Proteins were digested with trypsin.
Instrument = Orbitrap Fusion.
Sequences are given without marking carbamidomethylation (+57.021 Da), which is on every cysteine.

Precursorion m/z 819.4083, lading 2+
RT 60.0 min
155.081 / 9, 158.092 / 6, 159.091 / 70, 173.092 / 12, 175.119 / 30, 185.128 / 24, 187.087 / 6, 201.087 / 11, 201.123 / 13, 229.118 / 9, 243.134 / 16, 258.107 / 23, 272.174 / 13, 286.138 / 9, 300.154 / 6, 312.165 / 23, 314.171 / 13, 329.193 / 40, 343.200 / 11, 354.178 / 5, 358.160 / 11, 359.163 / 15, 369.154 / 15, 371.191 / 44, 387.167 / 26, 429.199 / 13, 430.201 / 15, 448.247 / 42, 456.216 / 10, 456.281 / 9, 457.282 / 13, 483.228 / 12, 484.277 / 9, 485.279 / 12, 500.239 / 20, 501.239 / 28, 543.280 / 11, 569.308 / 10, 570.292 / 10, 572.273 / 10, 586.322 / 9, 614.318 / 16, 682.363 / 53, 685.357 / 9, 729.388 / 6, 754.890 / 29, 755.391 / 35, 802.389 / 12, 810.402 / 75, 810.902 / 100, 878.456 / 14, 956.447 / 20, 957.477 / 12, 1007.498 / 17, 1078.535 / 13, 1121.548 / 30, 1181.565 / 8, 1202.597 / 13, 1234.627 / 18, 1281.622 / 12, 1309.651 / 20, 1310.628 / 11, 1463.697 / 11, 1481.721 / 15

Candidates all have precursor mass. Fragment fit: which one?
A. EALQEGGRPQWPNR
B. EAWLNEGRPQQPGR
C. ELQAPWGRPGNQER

Option B, EAWLNEGRPQQPGR.

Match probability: 0.99
Matched peaks:
  155.081 int. PG
  158.092 y1-NH3
  159.091 imm W
  173.092 a2
  175.119 y1
  201.087 b2
  312.165 y3-NH3
  329.193 y3
  354.178 int. PQQ
  369.154 b3-H2O
  387.167 b3
  448.247 y8++
  682.363 y6
  754.890 y13++
  755.391 y13++ iso1
  810.402 precursor-H2O++
  810.902 precursor-NH3++
  878.456 y8-NH3
  956.447 b8
  1007.498 y9-NH3
  1121.548 y10-NH3
  1181.565 b10
  1234.627 y11-NH3
  1463.697 b13